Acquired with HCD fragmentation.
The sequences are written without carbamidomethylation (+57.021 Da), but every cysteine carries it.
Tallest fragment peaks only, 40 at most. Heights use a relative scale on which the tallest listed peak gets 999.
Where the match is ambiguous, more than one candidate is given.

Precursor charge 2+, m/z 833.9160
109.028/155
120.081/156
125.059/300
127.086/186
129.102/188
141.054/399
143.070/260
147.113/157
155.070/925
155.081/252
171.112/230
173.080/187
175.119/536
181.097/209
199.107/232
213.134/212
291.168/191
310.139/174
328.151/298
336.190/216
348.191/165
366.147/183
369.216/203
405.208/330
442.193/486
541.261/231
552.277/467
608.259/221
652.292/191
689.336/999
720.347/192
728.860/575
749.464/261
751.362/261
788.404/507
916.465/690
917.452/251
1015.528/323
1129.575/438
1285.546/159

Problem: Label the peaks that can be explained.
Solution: 175.12 is y1, 405.21 is y3, 552.28 is y4, 689.34 is y5, 788.40 is y6, 916.47 is y7, 1015.53 is y8, 1129.58 is y9, 728.86 is y12^2, 652.29 is b6, 751.36 is b7, 720.35 is y12-17^2, 171.11 is int(PT-28), 181.10 is int(PT-18), 199.11 is int(PT), 310.14 is int(PTE-18), 328.15 is int(PTE), 442.19 is int(PTEN), 541.26 is int(PTENV), 120.08 is imm. F

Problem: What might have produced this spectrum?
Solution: (pyro)-QVPTENVQVHFTER (prob. 99%)

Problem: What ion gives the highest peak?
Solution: The ion y5 accounts for m/z 689.336: the last 5 residues (HFTER), charge 1+.